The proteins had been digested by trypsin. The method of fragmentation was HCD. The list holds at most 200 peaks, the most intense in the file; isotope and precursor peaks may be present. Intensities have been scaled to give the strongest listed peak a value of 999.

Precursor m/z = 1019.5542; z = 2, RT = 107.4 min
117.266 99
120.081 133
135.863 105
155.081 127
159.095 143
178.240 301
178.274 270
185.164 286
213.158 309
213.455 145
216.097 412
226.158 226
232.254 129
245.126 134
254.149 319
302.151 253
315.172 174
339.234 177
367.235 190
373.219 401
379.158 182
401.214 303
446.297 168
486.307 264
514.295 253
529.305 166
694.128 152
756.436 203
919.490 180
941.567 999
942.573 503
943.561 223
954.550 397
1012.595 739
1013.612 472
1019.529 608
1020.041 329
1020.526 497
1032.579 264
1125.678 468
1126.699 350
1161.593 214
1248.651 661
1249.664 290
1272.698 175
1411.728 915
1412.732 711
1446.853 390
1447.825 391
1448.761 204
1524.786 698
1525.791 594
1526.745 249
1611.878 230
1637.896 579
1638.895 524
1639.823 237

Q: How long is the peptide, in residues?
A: Length: 18 residues.

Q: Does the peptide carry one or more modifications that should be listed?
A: No, none to report.

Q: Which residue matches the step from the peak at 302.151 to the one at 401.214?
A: The residue matching the gap of 99.063 is valine (V), residue mass 99.068.

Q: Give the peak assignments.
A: {"120.08": "imm. F", "245.13": "b2", "254.15": "int PGV", "302.15": "b3", "373.22": "a4", "401.21": "b4", "486.31": "a5", "514.30": "b5", "529.31": "y5", "756.44": "y7", "919.49": "y8", "1032.58": "y9", "1248.65": "y11", "1249.66": "y11 M+1", "1411.73": "y12", "1412.73": "y12 M+1", "1524.79": "y13", "1525.79": "y13 M+1", "1637.90": "y14", "1638.90": "y14 M+1"}

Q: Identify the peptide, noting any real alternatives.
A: FPGVILYSEIYQVTGPVR, very strong

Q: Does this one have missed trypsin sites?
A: No site was missed.

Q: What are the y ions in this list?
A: y5, y7, y8, y9, y11, y12, y13 and y14.

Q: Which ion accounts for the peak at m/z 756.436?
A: Peak at m/z 756.436, assigned y7: the last 7 residues (QVTGPVR), charge 1+.

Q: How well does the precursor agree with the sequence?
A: Error in ppm: +0.2 (calculated m/z 1019.5540).